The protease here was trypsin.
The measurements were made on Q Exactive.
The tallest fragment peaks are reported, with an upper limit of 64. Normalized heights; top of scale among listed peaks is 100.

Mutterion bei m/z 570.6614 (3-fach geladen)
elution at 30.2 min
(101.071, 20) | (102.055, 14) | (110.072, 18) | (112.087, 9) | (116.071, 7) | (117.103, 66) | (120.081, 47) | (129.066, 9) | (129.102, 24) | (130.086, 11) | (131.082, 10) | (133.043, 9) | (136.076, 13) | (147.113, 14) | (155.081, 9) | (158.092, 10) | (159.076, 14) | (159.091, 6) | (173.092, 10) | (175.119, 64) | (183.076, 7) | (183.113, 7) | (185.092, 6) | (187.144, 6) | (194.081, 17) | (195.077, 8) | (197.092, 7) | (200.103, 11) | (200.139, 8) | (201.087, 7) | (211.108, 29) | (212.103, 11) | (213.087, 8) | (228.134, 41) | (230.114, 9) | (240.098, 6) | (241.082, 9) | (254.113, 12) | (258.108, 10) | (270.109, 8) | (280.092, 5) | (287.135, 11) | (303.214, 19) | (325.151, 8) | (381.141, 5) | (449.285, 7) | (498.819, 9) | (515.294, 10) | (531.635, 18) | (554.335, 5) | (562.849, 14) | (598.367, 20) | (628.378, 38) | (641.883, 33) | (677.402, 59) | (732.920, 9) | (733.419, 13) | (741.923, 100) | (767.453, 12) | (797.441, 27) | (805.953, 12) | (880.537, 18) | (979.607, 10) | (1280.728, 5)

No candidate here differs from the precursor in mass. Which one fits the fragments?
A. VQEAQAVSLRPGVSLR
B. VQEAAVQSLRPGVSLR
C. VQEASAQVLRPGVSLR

Answer: C

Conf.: 0.99
Ion assignments:
175.12,y(1)
628.38,y(6)
449.29,y(8)++
498.82,y(9)++
562.85,y(10)++
598.37,y(11)++
641.88,y(12)++
677.40,y(13)++
741.92,y(14)++
805.95,y(15)++
228.13,b(2)
158.09,y(1)-NH3
767.45,y(7)-NH3
880.54,y(8)-NH3
979.61,y(9)-NH3
554.34,y(10)-NH3++
732.92,y(14)-H2O++
797.44,y(15)-NH3++
211.11,b(2)-NH3
200.14,a(2)
131.08,internal AS-CO
155.08,internal PG
159.08,internal AS
173.09,internal EA-CO
183.08,internal EA-H2O
200.10,internal AQ
201.09,internal EA
212.10,internal ASA-H2O
230.11,internal ASA
240.10,internal QE-H2O
258.11,internal QE
287.14,internal SAQ
101.07,imm. Q
102.06,imm. E
112.09,imm. R-NH3
733.42,y(14)-H2O++ iso1